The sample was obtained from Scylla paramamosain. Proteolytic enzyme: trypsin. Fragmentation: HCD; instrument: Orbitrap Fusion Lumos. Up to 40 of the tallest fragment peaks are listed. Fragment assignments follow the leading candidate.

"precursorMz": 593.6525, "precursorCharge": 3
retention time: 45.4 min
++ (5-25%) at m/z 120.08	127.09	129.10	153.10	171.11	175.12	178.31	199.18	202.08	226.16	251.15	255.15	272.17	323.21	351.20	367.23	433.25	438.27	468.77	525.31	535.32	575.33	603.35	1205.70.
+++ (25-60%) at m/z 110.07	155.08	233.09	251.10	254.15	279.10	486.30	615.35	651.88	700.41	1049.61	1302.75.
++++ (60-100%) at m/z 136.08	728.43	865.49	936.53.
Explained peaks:
175.12,y1
272.17,y2
486.30,y4
615.35,y5
728.43,y6
865.49,y7
433.25,y7++
936.53,y8
468.77,y8++
1049.61,y9
525.31,y9++
1205.70,y11
603.35,y11++
1302.75,y12
651.88,y12++
700.41,y13++
279.10,b2
255.15,y2-NH3
251.10,a2
127.09,int PG-CO
155.08,int PG
251.15,int HL
254.15,int PGV
351.20,int PPGV
367.23,int PGVL
438.27,int PGVLA
535.32,int PPGVLA
575.33,int PGVLAH
110.07,immonium H
136.08,immonium Y
Peptide candidates: {"YDTPPGVLAHLETLPR": "99%"}
PTMs: none; Calculated monoisotopic mass: 1777.9363 Da; Mass error: -0.3 ppm; Measured neutral mass: 1777.936 Da